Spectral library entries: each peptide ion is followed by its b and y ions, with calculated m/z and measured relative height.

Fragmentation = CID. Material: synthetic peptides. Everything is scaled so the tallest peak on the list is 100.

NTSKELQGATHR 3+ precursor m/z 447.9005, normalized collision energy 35
* mz=156.593 int=1 [y2 2+]
* mz=175.119 int=9 [y1]
* mz=207.116 int=4 [y3 2+]
* mz=216.098 int=21 [b2]
* mz=216.116 int=21 [b4 2+]
* mz=242.635 int=6 [y4 2+]
* mz=271.146 int=19 [y5 2+]
* mz=303.130 int=3 [b3]
* mz=312.178 int=8 [y2]
* mz=335.175 int=10 [y6 2+]
* mz=337.179 int=9 [b6 2+]
* mz=391.717 int=40 [y7 2+]
* mz=401.209 int=14 [b7 2+]
* mz=413.226 int=48 [y3]
* mz=431.225 int=31 [b4]
* mz=456.238 int=28 [y8 2+]
* mz=465.238 int=5 [b9 2+]
* mz=484.263 int=18 [y4]
* mz=515.762 int=5 [b10 2+]
* mz=520.286 int=23 [y9 2+]
* mz=541.284 int=91 [y5]
* mz=560.267 int=5 [b5]
* mz=563.802 int=100 [y10 2+]
* mz=584.291 int=10 [b11 2+]
* mz=614.326 int=49 [y11 2+]
* mz=669.343 int=6 [y6]
* mz=673.352 int=9 [b6]
* mz=782.427 int=1 [y7]
* mz=801.410 int=5 [b7]
* mz=858.432 int=1 [b8]
* mz=911.469 int=1 [y8]
* mz=929.469 int=1 [b9]
* mz=1030.516 int=1 [b10]

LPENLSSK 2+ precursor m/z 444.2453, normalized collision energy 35
* mz=147.113 int=1 [y1]
* mz=211.144 int=3 [b2]
* mz=234.145 int=1 [y2]
* mz=274.656 int=1 [y5 2+]
* mz=321.177 int=2 [y3]
* mz=339.177 int=1 [y6 2+]
* mz=340.187 int=1 [b3]
* mz=387.703 int=100 [y7 2+]
* mz=434.261 int=1 [y4]
* mz=454.230 int=1 [b4]
* mz=548.304 int=3 [y5]
* mz=567.314 int=1 [b5]
* mz=654.346 int=1 [b6]
* mz=677.346 int=15 [y6]
* mz=741.378 int=1 [b7]
* mz=774.399 int=19 [y7]

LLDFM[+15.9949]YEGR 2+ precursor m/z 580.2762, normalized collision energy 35
* mz=175.119 int=1 [y1]
* mz=227.175 int=14 [b2]
* mz=232.140 int=7 [y2]
* mz=336.145 int=1 [y5 2+]
* mz=342.202 int=12 [b3]
* mz=361.183 int=5 [y3]
* mz=409.679 int=4 [y6 2+]
* mz=467.192 int=8 [y7 2+]
* mz=489.271 int=3 [b4]
* mz=523.734 int=11 [y8 2+]
* mz=524.246 int=22 [y4]
* mz=636.306 int=7 [b5]
* mz=671.282 int=18 [y5]
* mz=799.370 int=3 [b6]
* mz=818.350 int=23 [y6]
* mz=928.412 int=6 [b7]
* mz=933.377 int=100 [y7]
* mz=985.434 int=1 [b8]
* mz=1046.461 int=4 [y8]

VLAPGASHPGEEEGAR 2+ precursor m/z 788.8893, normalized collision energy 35
* mz=284.197 int=1 [b3]
* mz=303.178 int=1 [y3]
* mz=367.203 int=1 [b8 2+]
* mz=381.250 int=1 [b4]
* mz=415.730 int=1 [b9 2+]
* mz=422.693 int=1 [y8 2+]
* mz=432.220 int=6 [y4]
* mz=438.271 int=1 [b5]
* mz=444.240 int=1 [b10 2+]
* mz=491.223 int=2 [y9 2+]
* mz=508.762 int=1 [b11 2+]
* mz=509.308 int=3 [b6]
* mz=534.739 int=1 [y10 2+]
* mz=561.263 int=3 [y5]
* mz=570.257 int=1 [y11 2+]
* mz=573.283 int=1 [b12 2+]
* mz=596.340 int=2 [b7]
* mz=598.768 int=4 [y12 2+]
* mz=647.295 int=100 [y13 2+]
* mz=666.315 int=1 [b14 2+]
* mz=682.813 int=34 [y14 2+]
* mz=690.305 int=1 [y6]
* mz=733.399 int=15 [b8]
* mz=739.355 int=5 [y15 2+]
* mz=747.327 int=3 [y7]
* mz=830.452 int=1 [b9]
* mz=844.380 int=37 [y8]
* mz=887.473 int=1 [b10]
* mz=981.438 int=7 [y9]
* mz=1016.516 int=2 [b11]
* mz=1068.470 int=7 [y10]
* mz=1139.508 int=1 [y11]
* mz=1145.559 int=1 [b12]
* mz=1196.529 int=2 [y12]
* mz=1274.601 int=1 [b13]
* mz=1293.582 int=9 [y13]
* mz=1364.619 int=2 [y14]
* mz=1402.660 int=1 [b15]

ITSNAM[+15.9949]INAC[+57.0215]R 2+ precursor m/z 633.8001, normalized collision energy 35
* mz=215.139 int=8 [b2]
* mz=302.171 int=1 [b3]
* mz=317.160 int=1 [y5 2+]
* mz=335.150 int=23 [y2]
* mz=390.678 int=2 [y6 2+]
* mz=406.187 int=36 [y3]
* mz=416.214 int=6 [b4]
* mz=426.197 int=5 [y7 2+]
* mz=483.218 int=8 [y8 2+]
* mz=487.251 int=25 [b5]
* mz=520.230 int=88 [y4]
* mz=526.734 int=100 [y9 2+]
* mz=577.258 int=53 [y10 2+]
* mz=634.286 int=1 [b6]
* mz=747.371 int=17 [b7]
* mz=780.349 int=64 [y6]
* mz=851.386 int=48 [y7]
* mz=861.413 int=14 [b8]
* mz=932.451 int=11 [b9]
* mz=965.429 int=25 [y8]
* mz=1052.461 int=65 [y9]
* mz=1092.481 int=7 [b10]
* mz=1153.509 int=7 [y10]

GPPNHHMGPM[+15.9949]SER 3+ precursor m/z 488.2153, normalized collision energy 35
* mz=155.081 int=3 [b2]
* mz=175.119 int=1 [y1]
* mz=252.122 int=1 [b5 2+]
* mz=252.134 int=1 [b3]
* mz=269.618 int=1 [y4 2+]
* mz=304.162 int=1 [y2]
* mz=318.145 int=4 [y5 2+]
* mz=320.651 int=2 [b6 2+]
* mz=346.655 int=2 [y6 2+]
* mz=366.177 int=1 [b4]
* mz=386.171 int=5 [b7 2+]
* mz=391.194 int=1 [y3]
* mz=412.175 int=7 [y7 2+]
* mz=414.682 int=4 [b8 2+]
* mz=480.705 int=3 [y8 2+]
* mz=503.236 int=1 [b5]
* mz=536.726 int=1 [b10 2+]
* mz=538.229 int=1 [y4]
* mz=549.234 int=3 [y9 2+]
* mz=606.256 int=6 [y10 2+]
* mz=635.282 int=3 [y5]
* mz=640.295 int=4 [b6]
* mz=644.763 int=4 [b12 2+]
* mz=654.782 int=100 [y11 2+]
* mz=692.303 int=5 [y6]
* mz=703.309 int=1 [y12 2+]
* mz=771.336 int=1 [b7]
* mz=823.344 int=2 [y7]
* mz=828.357 int=1 [b8]
* mz=960.403 int=1 [y8]
* mz=1072.445 int=1 [b10]
* mz=1097.462 int=1 [y9]

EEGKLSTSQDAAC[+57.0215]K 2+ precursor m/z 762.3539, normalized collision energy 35
* mz=259.092 int=1 [b2]
* mz=307.143 int=13 [y2]
* mz=316.114 int=1 [b3]
* mz=373.190 int=1 [b7 2+]
* mz=378.181 int=8 [y3]
* mz=390.171 int=1 [y7 2+]
* mz=444.209 int=5 [b4]
* mz=449.218 int=36 [y4]
* mz=484.211 int=1 [y9 2+]
* mz=557.293 int=13 [b5]
* mz=564.245 int=12 [y5]
* mz=573.767 int=1 [b11 2+]
* mz=604.801 int=7 [y11 2+]
* mz=609.286 int=1 [b12 2+]
* mz=633.311 int=54 [y12 2+]
* mz=644.325 int=7 [b6]
* mz=689.301 int=11 [b13 2+]
* mz=692.303 int=8 [y6]
* mz=697.833 int=19 [y13 2+]
* mz=745.373 int=11 [b7]
* mz=779.335 int=27 [y7]
* mz=832.405 int=3 [b8]
* mz=880.383 int=33 [y8]
* mz=960.463 int=4 [b9]
* mz=967.415 int=100 [y9]
* mz=1075.490 int=24 [b10]
* mz=1080.499 int=74 [y10]
* mz=1146.527 int=5 [b11]
* mz=1208.594 int=1 [y11]
* mz=1217.564 int=9 [b12]
* mz=1265.615 int=4 [y12]
* mz=1377.595 int=6 [b13]
* mz=1394.658 int=1 [y13]

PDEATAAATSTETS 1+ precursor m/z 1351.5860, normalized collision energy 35
* mz=413.167 int=8 [b4]
* mz=514.214 int=7 [b5]
* mz=585.251 int=8 [b6]
* mz=625.268 int=9 [y6]
* mz=656.289 int=30 [b7]
* mz=696.305 int=8 [y7]
* mz=727.326 int=43 [b8]
* mz=767.342 int=14 [y8]
* mz=828.373 int=34 [b9]
* mz=838.379 int=14 [y9]
* mz=915.405 int=18 [b10]
* mz=939.427 int=15 [y10]
* mz=1016.453 int=22 [b11]
* mz=1139.506 int=22 [y12]
* mz=1145.496 int=72 [b12]
* mz=1246.543 int=100 [b13]
* mz=1254.533 int=5 [y13]

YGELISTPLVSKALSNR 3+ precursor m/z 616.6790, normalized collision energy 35
* mz=175.119 int=1 [y1]
* mz=221.092 int=7 [b2]
* mz=245.143 int=1 [y4 2+]
* mz=289.162 int=1 [y2]
* mz=350.135 int=17 [b3]
* mz=376.194 int=2 [y3]
* mz=388.225 int=2 [y7 2+]
* mz=437.759 int=1 [y8 2+]
* mz=463.219 int=28 [b4]
* mz=489.278 int=4 [y4]
* mz=494.301 int=1 [y9 2+]
* mz=542.827 int=15 [y10 2+]
* mz=560.315 int=7 [y5]
* mz=576.303 int=28 [b5]
* mz=593.351 int=37 [y11 2+]
* mz=636.867 int=85 [y12 2+]
* mz=644.861 int=1 [b12 2+]
* mz=663.335 int=4 [b6]
* mz=680.380 int=3 [b13 2+]
* mz=688.410 int=1 [y6]
* mz=693.409 int=100 [y13 2+]
* mz=736.922 int=1 [b14 2+]
* mz=749.951 int=55 [y14 2+]
* mz=764.383 int=1 [b7]
* mz=775.442 int=3 [y7]
* mz=780.438 int=1 [b15 2+]
* mz=814.473 int=17 [y15 2+]
* mz=837.459 int=1 [b16 2+]
* mz=842.983 int=17 [y16 2+]
* mz=861.435 int=1 [b8]
* mz=874.510 int=1 [y8]
* mz=974.519 int=1 [b9]
* mz=987.595 int=1 [y9]
* mz=1073.588 int=1 [b10]
* mz=1084.647 int=1 [y10]
* mz=1160.620 int=1 [b11]
* mz=1185.695 int=1 [y11]
* mz=1272.727 int=1 [y12]

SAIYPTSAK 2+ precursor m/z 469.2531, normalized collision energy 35
* mz=147.113 int=2 [y1]
* mz=159.076 int=15 [b2]
* mz=218.150 int=1 [y2]
* mz=272.160 int=32 [b3]
* mz=305.182 int=1 [y3]
* mz=390.219 int=72 [y7 2+]
* mz=406.230 int=1 [y4]
* mz=425.737 int=2 [y8 2+]
* mz=435.224 int=25 [b4]
* mz=503.282 int=55 [y5]
* mz=532.277 int=1 [b5]
* mz=633.324 int=6 [b6]
* mz=666.346 int=100 [y6]
* mz=720.356 int=2 [b7]
* mz=779.430 int=75 [y7]
* mz=791.393 int=7 [b8]
* mz=850.467 int=1 [y8]

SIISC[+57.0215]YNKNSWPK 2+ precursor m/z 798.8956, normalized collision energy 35
* mz=244.166 int=22 [y2]
* mz=314.207 int=5 [b3]
* mz=401.239 int=3 [b4]
* mz=430.245 int=10 [y3]
* mz=437.233 int=1 [y7 2+]
* mz=483.739 int=1 [b8 2+]
* mz=517.277 int=9 [y4]
* mz=518.764 int=3 [y8 2+]
* mz=561.270 int=2 [b5]
* mz=584.277 int=3 [b10 2+]
* mz=598.779 int=10 [y9 2+]
* mz=631.320 int=18 [y5]
* mz=642.296 int=68 [y10 2+]
* mz=677.316 int=4 [b11 2+]
* mz=698.838 int=100 [y11 2+]
* mz=724.333 int=4 [b6]
* mz=725.843 int=5 [b12 2+]
* mz=755.380 int=16 [y12 2+]
* mz=759.415 int=12 [y6]
* mz=838.376 int=4 [b7]
* mz=873.458 int=26 [y7]
* mz=966.471 int=4 [b8]
* mz=1036.521 int=29 [y8]
* mz=1080.514 int=7 [b9]
* mz=1167.546 int=13 [b10]
* mz=1196.552 int=20 [y9]
* mz=1283.584 int=43 [y10]
* mz=1353.626 int=67 [b11]
* mz=1396.668 int=9 [y11]
* mz=1450.678 int=1 [b12]

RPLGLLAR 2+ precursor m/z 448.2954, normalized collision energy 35
* mz=175.119 int=32 [y1]
* mz=246.156 int=2 [y2]
* mz=254.161 int=6 [b2]
* mz=265.176 int=1 [y5 2+]
* mz=269.179 int=1 [b5 2+]
* mz=321.719 int=1 [y6 2+]
* mz=325.721 int=2 [b6 2+]
* mz=359.240 int=5 [y3]
* mz=361.240 int=4 [b7 2+]
* mz=367.245 int=1 [b3]
* mz=370.245 int=16 [y7 2+]
* mz=424.267 int=2 [b4]
* mz=472.324 int=2 [y4]
* mz=529.346 int=13 [y5]
* mz=537.351 int=11 [b5]
* mz=642.430 int=14 [y6]
* mz=650.435 int=32 [b6]
* mz=721.472 int=55 [b7]
* mz=739.482 int=100 [y7]